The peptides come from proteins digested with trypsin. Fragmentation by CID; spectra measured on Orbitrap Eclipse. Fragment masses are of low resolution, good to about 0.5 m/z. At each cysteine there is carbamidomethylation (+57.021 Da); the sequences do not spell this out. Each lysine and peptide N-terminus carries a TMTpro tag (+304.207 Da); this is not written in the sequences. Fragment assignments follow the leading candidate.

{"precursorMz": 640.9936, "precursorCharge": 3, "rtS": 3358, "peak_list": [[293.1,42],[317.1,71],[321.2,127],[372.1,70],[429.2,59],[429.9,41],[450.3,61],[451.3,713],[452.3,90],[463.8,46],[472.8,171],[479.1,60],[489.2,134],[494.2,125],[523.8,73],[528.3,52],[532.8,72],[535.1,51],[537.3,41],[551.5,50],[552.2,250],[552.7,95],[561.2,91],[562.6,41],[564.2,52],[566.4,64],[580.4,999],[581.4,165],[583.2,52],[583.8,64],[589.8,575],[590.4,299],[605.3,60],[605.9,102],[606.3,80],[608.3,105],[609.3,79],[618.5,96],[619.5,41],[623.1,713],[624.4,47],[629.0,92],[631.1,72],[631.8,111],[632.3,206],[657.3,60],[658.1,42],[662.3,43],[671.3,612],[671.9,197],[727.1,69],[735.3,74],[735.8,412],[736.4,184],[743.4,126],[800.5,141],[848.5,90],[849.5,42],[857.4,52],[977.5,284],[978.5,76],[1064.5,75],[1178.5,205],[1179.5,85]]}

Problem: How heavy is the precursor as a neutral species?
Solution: That works out to 1919.959 Da: (m/z − 1.00728) × 3.

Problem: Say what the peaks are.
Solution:
ion	m/z
y1	451.3
y2	580.4
y3	743.4
y4	800.5
y5	857.4
y5++	429.2
y6++	472.8
y7++	537.3
b4	735.3
b5	848.5
b6	977.5
b6++	489.2
b7	1064.5
b7++	532.8
b8++	561.2
b9	1178.5
b9++	589.8
b10++	671.3
b11++	735.8
y6-H2O++	463.8
b7-H2O++	523.8
b8-H2O++	552.2
b10-H2O++	662.3
y1 13C	452.3
y2 13C	581.4
b5 13C	849.5
b6 13C	978.5
b9 13C	1179.5

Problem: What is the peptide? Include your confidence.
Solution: ADEDLESGGYEK
Probability: 99%

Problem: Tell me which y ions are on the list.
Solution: y1, y2, y3, y4, y5, y6 and y7.